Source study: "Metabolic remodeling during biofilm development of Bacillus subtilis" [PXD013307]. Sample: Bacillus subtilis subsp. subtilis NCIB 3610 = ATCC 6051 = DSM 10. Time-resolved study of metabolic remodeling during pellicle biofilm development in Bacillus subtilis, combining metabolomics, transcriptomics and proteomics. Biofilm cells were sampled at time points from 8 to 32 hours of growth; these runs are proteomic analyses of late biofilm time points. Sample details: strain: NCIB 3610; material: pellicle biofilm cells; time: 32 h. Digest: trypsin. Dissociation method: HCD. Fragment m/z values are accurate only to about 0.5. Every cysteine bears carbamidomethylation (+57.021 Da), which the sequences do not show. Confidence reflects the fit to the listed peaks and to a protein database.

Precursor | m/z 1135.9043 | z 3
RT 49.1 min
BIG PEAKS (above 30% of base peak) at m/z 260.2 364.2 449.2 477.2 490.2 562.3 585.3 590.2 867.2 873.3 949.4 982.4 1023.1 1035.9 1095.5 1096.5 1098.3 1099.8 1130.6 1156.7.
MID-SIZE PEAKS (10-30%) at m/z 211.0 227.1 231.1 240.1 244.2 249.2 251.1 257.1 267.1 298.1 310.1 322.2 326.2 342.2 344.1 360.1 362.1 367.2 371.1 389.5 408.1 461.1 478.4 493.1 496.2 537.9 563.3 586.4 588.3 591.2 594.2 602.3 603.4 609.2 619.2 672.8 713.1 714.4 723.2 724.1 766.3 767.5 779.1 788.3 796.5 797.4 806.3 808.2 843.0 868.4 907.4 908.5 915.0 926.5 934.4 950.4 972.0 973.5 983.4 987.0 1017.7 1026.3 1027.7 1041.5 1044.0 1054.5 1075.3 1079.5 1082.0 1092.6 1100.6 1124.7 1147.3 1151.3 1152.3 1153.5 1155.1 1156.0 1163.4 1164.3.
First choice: LPEHLSEKYDLTEEEKQQILDTFETEIK (very strong, 99%)
Molecular formula: C151H237N35O54; Mass error: +1.0 ppm; Matched intensity: 41%; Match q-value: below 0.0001; Species: Bacillus subtilis
What each peak is: b(2) (211.0), y(2) (260.2), b(4) (477.2), b(4) 13C (478.4), y(4) (490.2), b(14)(3+) or a(5) (562.3), b(5) (590.2), b(5) 13C (591.2), y(6) (766.3), b(7)-H2O (788.3), b(7) (806.3), b(14)(2+) (843.0), y(7) (867.2), y(7) 13C (868.4), b(15)(2+) (907.4), b(8) (934.4), y(8) (982.4), y(8) 13C (983.4), y(25)(3+) (1023.1), b(17)(2+) (1035.9), b(9)-H2O (1079.5), y(9) (1095.5), y(9) 13C (1096.5), y(27)(3+) (1098.3), b(18)(2+) (1099.8), y(19)(2+) (1155.1)